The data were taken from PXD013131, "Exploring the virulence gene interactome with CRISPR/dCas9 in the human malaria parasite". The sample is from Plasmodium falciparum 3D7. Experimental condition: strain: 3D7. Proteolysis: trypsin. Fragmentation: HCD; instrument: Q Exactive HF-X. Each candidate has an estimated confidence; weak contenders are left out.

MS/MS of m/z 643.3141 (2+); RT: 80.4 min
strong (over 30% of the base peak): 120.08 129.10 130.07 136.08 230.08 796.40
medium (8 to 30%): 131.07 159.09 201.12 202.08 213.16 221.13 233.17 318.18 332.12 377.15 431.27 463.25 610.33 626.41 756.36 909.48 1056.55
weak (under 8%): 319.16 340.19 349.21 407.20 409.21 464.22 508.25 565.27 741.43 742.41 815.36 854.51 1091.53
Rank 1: DNFLWFNTTK
Assignment confidence: almost certain, 99%
Molecular formula: C61H84N14O17 | Share of listed intensity explained: 57% | Source protein: Dihydroorotate dehydrogenase (quinone), mitochondrial (PFF0160c, Q08210) | Residues: 412-421 | Observed mass: 1284.614 Da | Stretches of unproven order: D1-N2, T8-K10
Fragment annotation: y3 349.21, y4 463.25, y5 610.33, y6 796.40, y7 909.48, y8 1056.55, b2 230.08, b3 377.15, y1-H2O 129.10, a2 202.08, internal FNTT 464.22, immonium F 120.08, immonium W 159.09